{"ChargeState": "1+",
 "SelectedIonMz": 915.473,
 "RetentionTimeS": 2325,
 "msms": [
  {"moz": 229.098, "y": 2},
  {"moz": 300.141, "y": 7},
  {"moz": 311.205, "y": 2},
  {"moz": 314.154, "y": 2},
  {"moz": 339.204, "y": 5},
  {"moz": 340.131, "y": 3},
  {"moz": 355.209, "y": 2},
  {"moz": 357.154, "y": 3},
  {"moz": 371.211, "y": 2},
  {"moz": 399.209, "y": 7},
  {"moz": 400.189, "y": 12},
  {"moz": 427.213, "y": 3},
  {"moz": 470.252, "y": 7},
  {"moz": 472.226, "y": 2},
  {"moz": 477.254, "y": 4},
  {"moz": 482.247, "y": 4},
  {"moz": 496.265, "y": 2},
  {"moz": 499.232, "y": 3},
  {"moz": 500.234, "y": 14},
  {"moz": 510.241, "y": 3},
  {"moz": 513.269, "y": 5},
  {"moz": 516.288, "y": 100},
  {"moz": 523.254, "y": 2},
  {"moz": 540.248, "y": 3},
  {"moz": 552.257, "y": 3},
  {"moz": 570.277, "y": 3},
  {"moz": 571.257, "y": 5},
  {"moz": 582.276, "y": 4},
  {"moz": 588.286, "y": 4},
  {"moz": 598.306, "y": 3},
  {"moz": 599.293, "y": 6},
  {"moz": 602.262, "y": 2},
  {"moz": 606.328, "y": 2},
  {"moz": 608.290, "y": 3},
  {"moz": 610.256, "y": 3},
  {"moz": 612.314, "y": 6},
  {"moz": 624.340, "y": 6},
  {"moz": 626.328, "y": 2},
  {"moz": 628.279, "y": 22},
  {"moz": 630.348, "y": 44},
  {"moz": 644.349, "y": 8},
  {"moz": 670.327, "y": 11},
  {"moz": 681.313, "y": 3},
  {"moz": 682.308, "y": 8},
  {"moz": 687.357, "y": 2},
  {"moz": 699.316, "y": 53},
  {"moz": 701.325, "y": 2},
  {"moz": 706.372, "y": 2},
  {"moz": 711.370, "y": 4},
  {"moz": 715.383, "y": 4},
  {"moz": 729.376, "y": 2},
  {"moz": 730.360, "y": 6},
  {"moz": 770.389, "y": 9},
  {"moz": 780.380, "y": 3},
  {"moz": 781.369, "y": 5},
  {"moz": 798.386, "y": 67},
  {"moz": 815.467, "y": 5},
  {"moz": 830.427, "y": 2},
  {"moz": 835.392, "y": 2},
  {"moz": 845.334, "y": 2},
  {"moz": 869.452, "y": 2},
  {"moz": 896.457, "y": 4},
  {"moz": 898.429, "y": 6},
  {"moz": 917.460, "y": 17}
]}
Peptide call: AEAQPMAVV (confidence 0.99)
Modified residues: none | Elemental formula: C39H66N10O13S | Explained intensity: 54% | Cleavages seen: 6 of 8 | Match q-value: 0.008 | From protein: Protein PML (PML, P29590) | Position in protein: 435-443 | Species: Homo sapiens | Observed mass: 914.466 Da
Marked peaks: 516.29 = y5, 798.39 = b8, 699.32 = b7, 628.28 = b6, 400.19 = b4, 770.39 = a8, 644.35 = y6, 300.14 = PMA internal, 399.21 = PMAV internal, 715.38 = y7, 681.31 = b7-H2O, 780.38 = b8-H2O, 229.10 = PM internal

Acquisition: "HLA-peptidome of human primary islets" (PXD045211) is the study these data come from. This sample is of Homo sapiens origin. Recorded for this sample: material: pancreatic islets; clinical group: non-diabetic donor; treatment: none (untreated); extract: HLA class I-bound peptides (W6/32 immunoprecipitation). These peptides were analyzed without prior protease digestion. Which instrument? timsTOF SCP.